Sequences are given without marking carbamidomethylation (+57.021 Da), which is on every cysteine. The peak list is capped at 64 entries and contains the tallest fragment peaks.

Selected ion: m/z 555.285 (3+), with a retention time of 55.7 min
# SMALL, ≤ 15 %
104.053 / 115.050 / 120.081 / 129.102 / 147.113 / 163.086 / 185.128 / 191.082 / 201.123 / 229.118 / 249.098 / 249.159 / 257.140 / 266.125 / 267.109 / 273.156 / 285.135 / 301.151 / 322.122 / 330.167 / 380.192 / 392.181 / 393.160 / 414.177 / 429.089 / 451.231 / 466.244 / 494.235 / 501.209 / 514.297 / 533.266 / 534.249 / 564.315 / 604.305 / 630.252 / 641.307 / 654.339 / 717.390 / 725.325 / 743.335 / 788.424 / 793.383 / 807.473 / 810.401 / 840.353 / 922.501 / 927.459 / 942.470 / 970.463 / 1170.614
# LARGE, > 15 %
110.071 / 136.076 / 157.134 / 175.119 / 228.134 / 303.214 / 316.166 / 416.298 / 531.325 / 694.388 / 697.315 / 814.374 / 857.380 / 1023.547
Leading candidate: (carb)-ALEHFTDLYDIKR (99%)
Mods: carbamylation on the N-terminus | Monoisotopic mass: 1662.8366 Da | Matched intensity: 72% | Cleavages seen: 12 of 12 | Source protein: Clathrin heavy chain 1 (CLTC, Q00610)
Peaks accounted for:
ion	m/z
y1	175.119
y2	303.214
y3	416.298
y4	531.325
y5	694.388
y6	807.473
y7	922.501
y8	1023.547
y9	1170.614
y10 2+	654.339
b1	115.050
b2	228.134
b4	494.235
b5	641.307
b7	857.380
b8	970.463
y4-NH3	514.297
a4	466.244
a8	942.470
internal DL-CO	201.123
internal DL	229.118
internal EH-H2O	249.098
internal HF-CO	257.140
internal EH	267.109
internal HF	285.135
internal TDL	330.167
internal LEH	380.192
internal DLY	392.181
internal EHF	414.177
internal HFTD	501.209
Imm-H	110.071
Imm-F	120.081
Imm-Y	136.076

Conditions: The sample under study is from Homo sapiens. Conditions of this sample: clinical group: histologically normal; time: adult; material: CD4+ T cells; extract: basic reversed-phase peptide fractionation; method: basic reversed-phase fractionation, LTQ Orbitrap Velos; fraction: 22. Digest: trypsin. The fragmentation method was HCD.